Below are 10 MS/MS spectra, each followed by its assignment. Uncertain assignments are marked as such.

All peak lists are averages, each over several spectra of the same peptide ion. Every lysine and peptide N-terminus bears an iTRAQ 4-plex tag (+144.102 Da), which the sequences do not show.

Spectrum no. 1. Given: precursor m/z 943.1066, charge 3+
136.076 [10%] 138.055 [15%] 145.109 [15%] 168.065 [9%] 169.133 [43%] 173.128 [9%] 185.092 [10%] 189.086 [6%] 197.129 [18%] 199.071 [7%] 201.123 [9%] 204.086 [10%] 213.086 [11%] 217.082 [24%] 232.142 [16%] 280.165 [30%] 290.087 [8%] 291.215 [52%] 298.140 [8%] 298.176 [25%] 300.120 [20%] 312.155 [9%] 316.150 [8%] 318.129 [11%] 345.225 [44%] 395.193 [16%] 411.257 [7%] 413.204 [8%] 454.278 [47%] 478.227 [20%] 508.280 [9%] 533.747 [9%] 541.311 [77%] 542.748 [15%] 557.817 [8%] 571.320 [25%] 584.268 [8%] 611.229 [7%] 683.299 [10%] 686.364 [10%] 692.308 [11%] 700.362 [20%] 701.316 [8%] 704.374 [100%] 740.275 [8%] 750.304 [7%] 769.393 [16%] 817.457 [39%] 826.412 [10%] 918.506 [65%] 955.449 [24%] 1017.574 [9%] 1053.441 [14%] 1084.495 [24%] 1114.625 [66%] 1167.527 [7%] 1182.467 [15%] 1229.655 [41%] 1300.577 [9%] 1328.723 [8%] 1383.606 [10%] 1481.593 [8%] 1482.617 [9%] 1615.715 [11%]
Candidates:
  SLPEES(ph)GEETDTVDPVTLYSYK (confident, 99%)
Share of listed intensity explained: 83%
Residues whose order the peaks leave open: P3-E4, S6-E9, T10-T12
Ions assigned: imm. Y at 136.08 | tag ion at 145.11 | internal PV-CO at 169.13 | internal TV-CO at 173.13 | internal DP-CO at 185.09 | internal TD-CO at 189.09 | internal PV at 197.13 | internal TD-H2O at 199.07 | internal TV at 201.12 | internal DP at 213.09 | internal TD at 217.08 | b1 at 232.14 | internal PVT-H2O at 280.17 | y1 at 291.22 | internal DTV-H2O at 298.14 | internal PVT at 298.18 | internal TDT-H2O at 300.12 | internal VDP at 312.16 | internal DTV at 316.15 | internal TDT at 318.13 | b2 at 345.23 | internal PVTL at 411.26 | internal TVDP at 413.20 | y2 at 454.28 | y3 at 541.31 | y8++ at 557.82 | b4 at 571.32 | y4-H2O at 686.36 | b5 at 700.36 | y4 at 704.37 | y5 at 817.46 | b7-H3PO4 at 826.41 | y6 at 918.51 | b8-H3PO4 at 955.45 | y7 at 1017.57 | b9-H3PO4 at 1084.50 | y8 at 1114.63 | b9 at 1182.47 | y9 at 1229.66 | b11-H3PO4 at 1300.58 | y10 at 1328.72 | b12-H2O at 1481.59 | b12-H2O isotope at 1482.62 | b14-H3PO4 at 1615.72

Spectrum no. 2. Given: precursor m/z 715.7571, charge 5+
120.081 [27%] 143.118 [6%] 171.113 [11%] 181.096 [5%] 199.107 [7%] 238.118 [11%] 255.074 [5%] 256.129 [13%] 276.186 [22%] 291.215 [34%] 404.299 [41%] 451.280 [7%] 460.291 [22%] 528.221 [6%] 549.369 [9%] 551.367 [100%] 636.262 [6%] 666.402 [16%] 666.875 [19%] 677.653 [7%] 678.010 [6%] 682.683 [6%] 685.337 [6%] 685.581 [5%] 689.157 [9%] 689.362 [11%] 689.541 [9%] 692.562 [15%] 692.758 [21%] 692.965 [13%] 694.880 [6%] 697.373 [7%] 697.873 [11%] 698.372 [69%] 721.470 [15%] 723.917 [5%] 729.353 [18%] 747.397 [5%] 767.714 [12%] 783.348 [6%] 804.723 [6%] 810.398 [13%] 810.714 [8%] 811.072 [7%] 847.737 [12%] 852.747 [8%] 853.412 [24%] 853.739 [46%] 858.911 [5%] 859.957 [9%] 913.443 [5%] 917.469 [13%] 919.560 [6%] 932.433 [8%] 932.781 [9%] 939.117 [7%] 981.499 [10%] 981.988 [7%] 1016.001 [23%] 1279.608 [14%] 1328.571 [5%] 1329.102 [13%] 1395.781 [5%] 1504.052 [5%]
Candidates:
  QTPEEPPKEAPPEDQS(ph)PTAEEPTGIFLK (probable, 90%)
Share of listed intensity explained: 59%
Residues whose order the peaks leave open: Q1-E5, P6-A10, P11-E13, P17-E21, P22-T23, G24-I25
Ions assigned: imm. F at 120.08 | internal GI-CO at 143.12 | internal GI at 171.11 | internal TP-H2O at 181.10 | internal TP at 199.11 | internal PTG-H2O at 238.12 | internal PTG at 256.13 | y3++ at 276.19 | y1 at 291.22 | y2 at 404.30 | y7-H2O++ at 451.28 | y7++ at 460.29 | y3 at 551.37 | y11-NH3++ at 666.88 | b10-H2O++ at 689.36 | b10++ at 698.37 | y5 at 721.47 | y12++ at 723.92 | b5 at 729.35 | b13++ at 859.96 | b14++ at 917.47 | y7 at 919.56 | b15++ at 981.50 | b15++ isotope at 981.99 | b16-H3PO4++ at 1016.00 | b21-H3PO4++ at 1279.61 | b21++ at 1328.57

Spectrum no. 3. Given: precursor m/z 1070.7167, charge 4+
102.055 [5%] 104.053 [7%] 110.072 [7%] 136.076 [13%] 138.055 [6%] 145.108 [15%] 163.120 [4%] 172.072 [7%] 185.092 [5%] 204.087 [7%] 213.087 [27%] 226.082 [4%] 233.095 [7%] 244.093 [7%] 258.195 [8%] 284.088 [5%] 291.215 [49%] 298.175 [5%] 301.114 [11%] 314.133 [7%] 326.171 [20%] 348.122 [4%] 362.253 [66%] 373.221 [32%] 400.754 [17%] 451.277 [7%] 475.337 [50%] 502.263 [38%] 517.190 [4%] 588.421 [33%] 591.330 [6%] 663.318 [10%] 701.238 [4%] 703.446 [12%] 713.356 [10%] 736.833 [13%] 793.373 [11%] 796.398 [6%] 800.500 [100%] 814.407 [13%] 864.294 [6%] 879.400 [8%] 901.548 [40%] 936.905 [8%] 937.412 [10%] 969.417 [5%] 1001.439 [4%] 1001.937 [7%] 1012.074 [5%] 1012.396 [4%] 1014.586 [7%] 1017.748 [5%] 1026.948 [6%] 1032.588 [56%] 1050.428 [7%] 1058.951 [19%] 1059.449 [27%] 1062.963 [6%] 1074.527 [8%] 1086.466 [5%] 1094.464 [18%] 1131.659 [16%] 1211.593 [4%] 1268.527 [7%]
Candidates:
  IDEPNTPYHNM(ox)IGDDEDAYSDS(ph)EGNEVMTPDILAK (possible, 50%)
  IDEPNTPYHNM(ox)IGDDEDAYS(ph)DSEGNEVMTPDILAK (unlikely, 35%)
  IDEPNTPYHNM(ox)IGDDEDAY(ph)SDSEGNEVMTPDILAK (unlikely, 15%)
Ions assigned (first sequence): imm. E at 102.06 | imm. M at 104.05 | imm. H at 110.07 | imm. Y at 136.08 | tag ion at 145.11 | internal GN at 172.07 | internal PD-CO at 185.09 | internal PD at 213.09 | internal NE-H2O at 226.08 | internal MT at 233.10 | internal NE at 244.09 | b1 at 258.20 | y1 at 291.22 | internal EGN at 301.11 | internal TPD at 314.13 | internal PDI at 326.17 | y2 at 362.25 | b2 at 373.22 | y6++ at 400.75 | y7++ at 451.28 | y3 at 475.34 | b3 at 502.26 | y4 at 588.42 | b10++ at 663.32 | y5 at 703.45 | b5 at 713.36 | b11++ at 736.83 | b12++ at 793.37 | b6-H2O at 796.40 | y6 at 800.50 | b6 at 814.41 | b14++ at 879.40 | y7 at 901.55 | b16++ at 1001.44 | b16++ isotope at 1001.94 | y8-H2O at 1014.59 | y8 at 1032.59 | b17-NH3++ at 1050.43 | b17++ at 1058.95 | b17++ isotope at 1059.45 | b8 at 1074.53 | b18++ at 1094.46 | y9 at 1131.66 | b9 at 1211.59

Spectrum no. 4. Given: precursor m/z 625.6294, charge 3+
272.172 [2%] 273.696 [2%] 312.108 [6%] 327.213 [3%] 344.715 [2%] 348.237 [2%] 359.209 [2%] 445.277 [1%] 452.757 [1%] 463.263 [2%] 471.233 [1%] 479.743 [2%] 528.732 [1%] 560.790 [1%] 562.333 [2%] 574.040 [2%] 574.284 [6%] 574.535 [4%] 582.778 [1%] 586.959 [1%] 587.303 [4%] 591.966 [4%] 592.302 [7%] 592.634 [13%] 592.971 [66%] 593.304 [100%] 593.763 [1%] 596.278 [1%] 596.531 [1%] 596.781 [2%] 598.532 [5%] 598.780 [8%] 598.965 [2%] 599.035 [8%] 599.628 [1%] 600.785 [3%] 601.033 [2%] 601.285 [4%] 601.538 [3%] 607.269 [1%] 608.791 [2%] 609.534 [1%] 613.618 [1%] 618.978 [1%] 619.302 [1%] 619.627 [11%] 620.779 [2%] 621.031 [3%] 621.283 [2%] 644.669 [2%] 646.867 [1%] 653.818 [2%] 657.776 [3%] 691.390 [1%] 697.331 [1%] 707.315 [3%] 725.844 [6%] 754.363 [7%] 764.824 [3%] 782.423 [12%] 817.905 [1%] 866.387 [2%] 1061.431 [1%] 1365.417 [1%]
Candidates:
  S(ph)LGSGESESESRPGK (probable, 95%)
Share of listed intensity explained: 57%
Residues whose order the peaks leave open: G5-E6, S7-E8, S9-E10, S11-R12, G14-K15
Ions assigned: b1 at 312.11 | b2-H3PO4 at 327.21 | y5++ at 344.72 | y2 at 348.24 | y3 at 445.28 | y7++ at 452.76 | y9++ at 560.79 | precursor-H3PO4+++ at 592.97 | precursor-H3PO4+++ isotope at 593.30 | precursor-H2O+++ at 619.63 | y11++ at 653.82 | y12++ at 697.33 | y13++ at 725.84

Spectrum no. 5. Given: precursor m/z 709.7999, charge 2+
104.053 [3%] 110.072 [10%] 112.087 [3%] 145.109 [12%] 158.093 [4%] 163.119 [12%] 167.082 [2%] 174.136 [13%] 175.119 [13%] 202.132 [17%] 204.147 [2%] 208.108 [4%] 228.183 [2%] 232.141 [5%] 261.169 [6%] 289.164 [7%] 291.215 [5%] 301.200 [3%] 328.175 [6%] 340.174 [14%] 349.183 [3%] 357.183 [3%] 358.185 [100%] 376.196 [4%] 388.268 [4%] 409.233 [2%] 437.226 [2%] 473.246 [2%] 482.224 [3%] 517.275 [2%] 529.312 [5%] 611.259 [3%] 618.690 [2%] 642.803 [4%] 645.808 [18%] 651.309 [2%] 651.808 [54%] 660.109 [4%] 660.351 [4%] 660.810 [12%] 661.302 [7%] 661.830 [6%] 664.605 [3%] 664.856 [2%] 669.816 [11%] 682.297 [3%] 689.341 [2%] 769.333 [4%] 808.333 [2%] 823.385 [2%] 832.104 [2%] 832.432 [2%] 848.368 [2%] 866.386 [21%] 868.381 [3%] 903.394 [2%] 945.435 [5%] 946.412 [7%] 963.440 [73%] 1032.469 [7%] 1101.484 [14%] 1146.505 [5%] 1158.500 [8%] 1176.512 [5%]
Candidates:
  GSS(ph)PPSAMMSSR (confident, 99%)
Share of listed intensity explained: 58%
Residues whose order the peaks leave open: none
Ions assigned: imm. M at 104.05 | imm. R-NH3 at 112.09 | tag ion at 145.11 | y1-NH3 at 158.09 | a1 at 174.14 | y1 at 175.12 | b1 at 202.13 | a2 at 261.17 | b2 at 289.16 | y3 at 349.18 | b3-H3PO4 at 358.19 | y9++ at 482.22 | y5 at 611.26 | precursor-H3PO4++ at 660.81 | precursor-H3PO4++ isotope at 661.30 | y6 at 682.30 | y7 at 769.33 | b7 at 808.33 | y8-H2O at 848.37 | y8 at 866.39 | y9-H2O at 945.44 | y9-NH3 at 946.41 | y9 at 963.44 | y10-H3PO4 at 1032.47 | b11-H3PO4 at 1146.51

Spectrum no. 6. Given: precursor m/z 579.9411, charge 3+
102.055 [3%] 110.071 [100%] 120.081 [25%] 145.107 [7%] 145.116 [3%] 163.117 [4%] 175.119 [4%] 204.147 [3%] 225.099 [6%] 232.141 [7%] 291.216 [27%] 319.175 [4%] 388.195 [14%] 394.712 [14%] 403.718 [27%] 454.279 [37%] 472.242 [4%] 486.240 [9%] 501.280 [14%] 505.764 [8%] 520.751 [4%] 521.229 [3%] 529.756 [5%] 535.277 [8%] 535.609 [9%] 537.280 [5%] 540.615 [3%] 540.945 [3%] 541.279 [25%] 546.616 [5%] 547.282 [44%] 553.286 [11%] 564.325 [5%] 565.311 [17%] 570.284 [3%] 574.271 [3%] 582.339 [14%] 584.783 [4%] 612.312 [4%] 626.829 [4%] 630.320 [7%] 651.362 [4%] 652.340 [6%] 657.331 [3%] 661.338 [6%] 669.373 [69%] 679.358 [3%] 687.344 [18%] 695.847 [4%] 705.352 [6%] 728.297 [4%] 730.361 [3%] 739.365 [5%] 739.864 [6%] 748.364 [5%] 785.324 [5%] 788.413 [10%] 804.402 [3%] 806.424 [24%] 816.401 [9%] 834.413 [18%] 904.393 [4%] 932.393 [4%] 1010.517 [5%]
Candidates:
  SSS(ph)LEGFHSQYK (probable, 95%)
Share of listed intensity explained: 80%
Residues whose order the peaks leave open: none
Ions assigned: imm. E at 102.06 | imm. H at 110.07 | imm. F at 120.08 | tag ion at 145.11 | a1 at 204.15 | internal HS at 225.10 | b1 at 232.14 | y1 at 291.22 | b2 at 319.18 | b3-H3PO4 at 388.20 | y5-H2O++ at 394.71 | y5++ at 403.72 | y2 at 454.28 | b8-H3PO4++ at 486.24 | b4-H3PO4 at 501.28 | y7++ at 505.76 | b9-H3PO4++ at 529.76 | precursor-H3PO4+++ at 547.28 | y3-H2O at 564.33 | y3-NH3 at 565.31 | y8++ at 570.28 | precursor-NH3+++ at 574.27 | y3 at 582.34 | y9++ at 626.83 | b5-H3PO4 at 630.32 | y4-H2O at 651.36 | y4-NH3 at 652.34 | y10-H3PO4++ at 661.34 | y4 at 669.37 | b6-H3PO4 at 687.34 | b5 at 728.30 | b6 at 785.32 | y5-H2O at 788.41 | y5 at 806.42 | b7-H3PO4 at 834.41 | a7 at 904.39 | b7 at 932.39 | y7 at 1010.52

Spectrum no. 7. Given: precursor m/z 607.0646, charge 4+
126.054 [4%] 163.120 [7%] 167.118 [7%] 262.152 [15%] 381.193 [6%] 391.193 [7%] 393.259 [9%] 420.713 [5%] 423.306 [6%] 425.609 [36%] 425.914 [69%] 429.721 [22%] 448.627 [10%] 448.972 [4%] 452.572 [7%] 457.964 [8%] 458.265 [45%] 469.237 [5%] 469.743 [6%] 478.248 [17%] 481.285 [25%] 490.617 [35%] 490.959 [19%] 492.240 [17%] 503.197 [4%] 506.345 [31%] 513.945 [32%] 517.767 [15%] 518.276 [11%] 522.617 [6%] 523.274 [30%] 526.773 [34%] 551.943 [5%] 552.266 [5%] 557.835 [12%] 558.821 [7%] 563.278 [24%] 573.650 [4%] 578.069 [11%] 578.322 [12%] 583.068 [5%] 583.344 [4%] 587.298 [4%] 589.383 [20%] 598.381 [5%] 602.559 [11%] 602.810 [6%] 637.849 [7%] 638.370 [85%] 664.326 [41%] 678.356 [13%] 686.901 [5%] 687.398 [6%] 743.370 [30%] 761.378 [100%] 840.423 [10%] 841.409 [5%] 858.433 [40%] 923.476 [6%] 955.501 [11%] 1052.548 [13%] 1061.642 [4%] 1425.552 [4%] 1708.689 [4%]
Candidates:
  KRKPS(ph)PS(ph)PPPPTATESR (confident, 99%)
Share of listed intensity explained: 58%
Residues whose order the peaks leave open: K1-K3, P4-S7, S16-R17
Ions assigned: y2 at 262.15 | y7++ at 381.19 | y3 at 391.19 | y8-H2O++ at 420.71 | b3++ at 423.31 | y8++ at 429.72 | y9-H2O++ at 469.24 | y9-H2O++ isotope at 469.74 | y9++ at 478.25 | y4 at 492.24 | b5-H3PO4++ at 506.35 | y10-H2O++ at 517.77 | y10-H2O++ isotope at 518.28 | b9+++ at 523.27 | y10++ at 526.77 | y5 at 563.28 | precursor-H2O++++ at 602.56 | precursor-NH3++++ at 602.81 | b7-H3PO4++ at 638.37 | y6 at 664.33 | b7-H2O++ at 678.36 | b8-H3PO4++ at 686.90 | b8-H3PO4++ isotope at 687.40 | y7-H2O at 743.37 | y7 at 761.38 | y8-H2O at 840.42 | y8-NH3 at 841.41 | y8 at 858.43 | b12-NH3++ at 923.48 | y10 at 1052.55

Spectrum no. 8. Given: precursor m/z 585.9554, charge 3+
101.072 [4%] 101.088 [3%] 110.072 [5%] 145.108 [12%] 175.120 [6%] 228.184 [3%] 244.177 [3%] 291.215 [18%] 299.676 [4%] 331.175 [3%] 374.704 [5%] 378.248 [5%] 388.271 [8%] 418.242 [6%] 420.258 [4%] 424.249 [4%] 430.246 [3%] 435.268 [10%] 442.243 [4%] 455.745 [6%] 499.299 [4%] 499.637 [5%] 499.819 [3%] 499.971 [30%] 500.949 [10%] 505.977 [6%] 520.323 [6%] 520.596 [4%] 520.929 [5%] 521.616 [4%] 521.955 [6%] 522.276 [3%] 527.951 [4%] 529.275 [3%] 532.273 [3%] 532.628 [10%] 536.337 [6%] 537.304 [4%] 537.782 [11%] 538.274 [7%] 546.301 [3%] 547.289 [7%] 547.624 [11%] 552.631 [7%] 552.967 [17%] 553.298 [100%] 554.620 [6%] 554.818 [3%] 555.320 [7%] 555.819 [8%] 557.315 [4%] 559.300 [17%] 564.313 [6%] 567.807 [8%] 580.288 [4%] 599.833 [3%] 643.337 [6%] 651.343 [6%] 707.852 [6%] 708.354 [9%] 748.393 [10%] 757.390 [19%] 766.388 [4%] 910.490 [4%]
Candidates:
  VES(ph)RPTNPSEGSK (confident, 98%)
Share of listed intensity explained: 44%
Residues whose order the peaks leave open: E2-N7
Ions assigned: tag ion at 145.11 | b1 at 244.18 | y1 at 291.22 | b4-H3PO4++ at 299.68 | y6++ at 374.70 | y2 at 378.25 | y3-NH3 at 418.24 | y3 at 435.27 | b3-H3PO4 at 442.24 | b7-H3PO4++ at 455.75 | y4-H2O at 546.30 | y4-NH3 at 547.29 | precursor-H3PO4+++ at 553.30 | y4 at 564.31 | precursor-NH3+++ at 580.29 | y11-H3PO4++ at 643.34 | y5 at 651.34 | y12-H3PO4++ at 707.85 | y12-H3PO4++ isotope at 708.35 | y6 at 748.39 | b7-H3PO4 at 910.49

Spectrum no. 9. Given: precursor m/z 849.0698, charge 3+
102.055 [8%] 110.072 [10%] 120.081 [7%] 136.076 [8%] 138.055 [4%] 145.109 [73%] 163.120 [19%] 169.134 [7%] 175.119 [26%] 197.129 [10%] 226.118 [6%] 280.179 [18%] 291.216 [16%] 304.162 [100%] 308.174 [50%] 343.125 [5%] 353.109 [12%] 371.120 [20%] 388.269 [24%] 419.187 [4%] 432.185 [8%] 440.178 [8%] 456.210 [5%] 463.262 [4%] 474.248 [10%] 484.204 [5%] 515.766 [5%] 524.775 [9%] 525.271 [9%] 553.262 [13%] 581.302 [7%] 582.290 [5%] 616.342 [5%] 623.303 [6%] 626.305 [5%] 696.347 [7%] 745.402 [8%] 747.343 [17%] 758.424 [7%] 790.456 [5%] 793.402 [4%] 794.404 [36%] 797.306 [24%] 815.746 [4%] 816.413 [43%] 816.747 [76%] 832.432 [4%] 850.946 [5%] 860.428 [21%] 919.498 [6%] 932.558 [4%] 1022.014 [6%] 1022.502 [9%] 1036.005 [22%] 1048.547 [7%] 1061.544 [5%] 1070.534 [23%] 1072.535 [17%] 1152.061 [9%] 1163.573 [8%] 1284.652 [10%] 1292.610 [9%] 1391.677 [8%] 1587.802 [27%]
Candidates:
  YPSGS(ph)EIPVVEDEEKVDER (possible, 60%)
  YPS(ph)GSEIPVVEDEEKVDER (possible, 40%)
Ions assigned (first sequence): imm. E at 102.06 | imm. Y at 136.08 | tag ion at 145.11 | internal PV-CO at 169.13 | y1 at 175.12 | internal PV at 197.13 | a1 at 280.18 | y2 at 304.16 | b1 at 308.17 | y3 at 419.19 | b3-H2O at 474.25 | y7-H2O++ at 515.77 | y7++ at 524.78 | y7++ isotope at 525.27 | y8++ at 582.29 | internal EKVD at 616.34 | y10++ at 696.35 | b6-H3PO4 at 747.34 | y5 at 790.46 | y12++ at 794.40 | precursor-H3PO4+++ at 816.41 | precursor-H3PO4+++ isotope at 816.75 | y13++ at 850.95 | b7-H3PO4 at 860.43 | y6 at 919.50 | y17-H3PO4++ at 1022.01 | y17-H3PO4++ isotope at 1022.50 | y7 at 1048.55 | y18-H3PO4++ at 1070.53 | b17-H3PO4++ at 1072.54 | y8 at 1163.57 | b11-H3PO4 at 1284.65 | y9 at 1292.61 | y10 at 1391.68 | y12 at 1587.80

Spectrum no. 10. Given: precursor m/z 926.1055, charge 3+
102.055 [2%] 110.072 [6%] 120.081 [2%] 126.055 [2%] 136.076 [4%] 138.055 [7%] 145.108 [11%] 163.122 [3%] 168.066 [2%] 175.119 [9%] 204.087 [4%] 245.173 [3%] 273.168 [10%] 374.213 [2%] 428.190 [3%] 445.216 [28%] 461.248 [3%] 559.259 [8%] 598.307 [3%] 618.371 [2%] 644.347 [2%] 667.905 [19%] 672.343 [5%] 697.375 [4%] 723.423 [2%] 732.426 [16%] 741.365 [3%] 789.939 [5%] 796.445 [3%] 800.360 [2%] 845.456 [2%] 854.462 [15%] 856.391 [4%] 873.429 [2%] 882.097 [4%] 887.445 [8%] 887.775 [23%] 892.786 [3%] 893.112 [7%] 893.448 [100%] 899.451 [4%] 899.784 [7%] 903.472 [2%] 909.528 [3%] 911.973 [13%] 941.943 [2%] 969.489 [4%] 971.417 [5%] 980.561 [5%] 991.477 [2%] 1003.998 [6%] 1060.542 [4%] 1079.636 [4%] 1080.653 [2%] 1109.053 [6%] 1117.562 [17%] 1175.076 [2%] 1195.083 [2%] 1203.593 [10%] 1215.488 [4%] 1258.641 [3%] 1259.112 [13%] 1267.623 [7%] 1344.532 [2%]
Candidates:
  QGDNIS(ph)DDEDEVRVALVVHSGAAR (confident, 99%)
Share of listed intensity explained: 76%
Residues whose order the peaks leave open: G2-D3, G21-A23
Ions assigned: imm. E at 102.06 | imm. H at 110.07 | tag ion at 145.11 | y1 at 175.12 | a1 at 245.17 | b1 at 273.17 | y4 at 374.21 | b3-NH3 at 428.19 | b3 at 445.22 | y5 at 461.25 | b4 at 559.26 | y6 at 598.31 | y12++ at 618.37 | a5 at 644.35 | y13++ at 667.91 | b5 at 672.34 | y7 at 697.38 | y14-H2O++ at 723.42 | y14++ at 732.43 | b6-H3PO4 at 741.37 | y15++ at 789.94 | y8 at 796.45 | b13-H3PO4++ at 800.36 | y16-H2O++ at 845.46 | y16++ at 854.46 | b7-H3PO4 at 856.39 | precursor-H3PO4+++ at 893.45 | y9 at 909.53 | y17++ at 911.97 | b16-H3PO4++ at 941.94 | y18++ at 969.49 | b8-H3PO4 at 971.42 | y10 at 980.56 | b17-H3PO4++ at 991.48 | y19-H3PO4++ at 1004.00 | y20-H3PO4++ at 1060.54 | y11 at 1079.64 | y11 isotope at 1080.65 | y21-H3PO4++ at 1117.56 | y22-H3PO4++ at 1175.08 | y23-H3PO4++ at 1203.59 | b10-H3PO4 at 1215.49 | b11-H3PO4 at 1344.53

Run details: Sampled organism(s): Mus musculus. Fragmentation by HCD.